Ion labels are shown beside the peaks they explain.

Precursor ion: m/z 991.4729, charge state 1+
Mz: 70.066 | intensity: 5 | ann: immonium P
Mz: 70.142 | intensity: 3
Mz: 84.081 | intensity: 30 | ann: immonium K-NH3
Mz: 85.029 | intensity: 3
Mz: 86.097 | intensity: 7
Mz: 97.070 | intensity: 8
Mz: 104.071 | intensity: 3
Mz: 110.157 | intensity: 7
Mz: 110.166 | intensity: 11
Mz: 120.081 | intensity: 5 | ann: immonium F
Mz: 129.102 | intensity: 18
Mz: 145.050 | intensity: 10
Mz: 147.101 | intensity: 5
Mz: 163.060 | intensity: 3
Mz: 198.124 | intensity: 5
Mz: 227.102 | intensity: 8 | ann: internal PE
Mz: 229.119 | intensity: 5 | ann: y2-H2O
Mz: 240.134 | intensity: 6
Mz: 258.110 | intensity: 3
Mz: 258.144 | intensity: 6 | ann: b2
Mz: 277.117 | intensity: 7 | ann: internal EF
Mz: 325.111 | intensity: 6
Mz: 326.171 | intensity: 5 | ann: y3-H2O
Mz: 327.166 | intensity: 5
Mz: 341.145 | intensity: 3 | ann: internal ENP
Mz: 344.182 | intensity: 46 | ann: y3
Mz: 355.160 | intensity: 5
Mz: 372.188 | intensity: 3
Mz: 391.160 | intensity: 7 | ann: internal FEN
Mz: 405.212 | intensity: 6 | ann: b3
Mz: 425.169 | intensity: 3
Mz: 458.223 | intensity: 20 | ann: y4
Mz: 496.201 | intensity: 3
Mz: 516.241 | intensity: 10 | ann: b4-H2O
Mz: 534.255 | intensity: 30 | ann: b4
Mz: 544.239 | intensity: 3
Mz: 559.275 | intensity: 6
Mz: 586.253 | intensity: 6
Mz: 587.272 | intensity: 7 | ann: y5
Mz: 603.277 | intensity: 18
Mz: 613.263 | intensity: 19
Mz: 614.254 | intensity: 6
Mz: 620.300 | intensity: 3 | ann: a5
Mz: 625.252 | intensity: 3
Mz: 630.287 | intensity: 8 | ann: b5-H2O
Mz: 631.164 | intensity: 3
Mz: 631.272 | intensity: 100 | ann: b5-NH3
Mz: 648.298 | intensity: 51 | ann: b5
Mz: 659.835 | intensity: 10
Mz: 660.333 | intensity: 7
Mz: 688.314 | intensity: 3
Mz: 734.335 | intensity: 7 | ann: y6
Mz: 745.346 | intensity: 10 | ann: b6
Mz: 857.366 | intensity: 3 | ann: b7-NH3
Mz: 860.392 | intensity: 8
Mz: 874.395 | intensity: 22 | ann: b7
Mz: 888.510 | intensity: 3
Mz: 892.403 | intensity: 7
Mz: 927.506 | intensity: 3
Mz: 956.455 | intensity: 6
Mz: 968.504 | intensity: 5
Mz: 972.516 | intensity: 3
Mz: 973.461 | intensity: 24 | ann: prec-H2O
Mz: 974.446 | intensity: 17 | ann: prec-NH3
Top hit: KEFENPEV
Conf.: near certain, 99%
Theoretical neutral mass: 990.4658 Da
Mass error: -0.2 ppm
Share of listed intensity explained: 65%
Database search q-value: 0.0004
Organism: Homo sapiens
Neutral mass: 990.466 Da

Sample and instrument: Sampled organism(s): Homo sapiens. Sample details: strain: HMy2.C1R transfected with HLA-B*40:02; material: B lymphoblastoid cells; extract: HLA class I-bound peptides (W6/32 immunoaffinity, acid elution). The peptides were not produced by a protease digestion step. These are HCD spectra acquired on Q Exactive.